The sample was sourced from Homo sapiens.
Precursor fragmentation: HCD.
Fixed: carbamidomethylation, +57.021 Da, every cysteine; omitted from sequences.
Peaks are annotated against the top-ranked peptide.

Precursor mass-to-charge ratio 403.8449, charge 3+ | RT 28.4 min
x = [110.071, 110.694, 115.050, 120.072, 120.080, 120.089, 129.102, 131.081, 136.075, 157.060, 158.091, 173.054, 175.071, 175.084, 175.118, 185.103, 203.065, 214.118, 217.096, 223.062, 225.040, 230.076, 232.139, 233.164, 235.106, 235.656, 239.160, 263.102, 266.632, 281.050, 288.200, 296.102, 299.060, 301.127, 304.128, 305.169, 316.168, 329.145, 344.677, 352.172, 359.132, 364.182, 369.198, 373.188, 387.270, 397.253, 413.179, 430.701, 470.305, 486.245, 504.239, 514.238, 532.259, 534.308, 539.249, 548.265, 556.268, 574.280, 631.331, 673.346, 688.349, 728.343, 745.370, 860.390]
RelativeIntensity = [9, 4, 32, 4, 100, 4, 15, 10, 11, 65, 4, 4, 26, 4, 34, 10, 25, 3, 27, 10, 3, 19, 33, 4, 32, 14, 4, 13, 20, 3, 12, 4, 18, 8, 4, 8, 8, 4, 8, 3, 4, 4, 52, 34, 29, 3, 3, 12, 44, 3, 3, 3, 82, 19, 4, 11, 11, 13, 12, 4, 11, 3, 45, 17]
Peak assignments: y1 +R at 175.12 | y2 +G at 232.14 | y3 +H at 369.20 | y3++ at 185.10 | y4 +Y at 532.26 | y4++ at 266.63 | y5 +V at 631.33 | y5++ at 316.17 | y6 +G at 688.35 | y6++ at 344.68 | y7 +G at 745.37 | y7++ at 373.19 | y8 +D at 860.39 | y8++ at 430.70 | y9++ +F at 504.24 | b2 +SD at 203.07 | y1-NH3 at 158.09 | y3-NH3 at 352.17 | y7-NH3 at 728.34 | a2 at 175.07 | GG internal at 115.05 | DG internal at 173.05 | GGV internal at 214.12 | DGG internal at 230.08 | DF-CO internal at 235.11 | DF internal at 263.10 | YH internal at 301.13 | DGGV internal at 329.15 | imm H at 110.07 | imm F at 120.08 | imm Y at 136.08
Peptide: SDFDGGVYHGR [0.99]
Mods: none | Formula: C52H72N16O18 | Mass error: -6.8 ppm | Explained intensity: 65% | Observed mass: 1208.513 Da | Residues the ladder does not order: S1-D2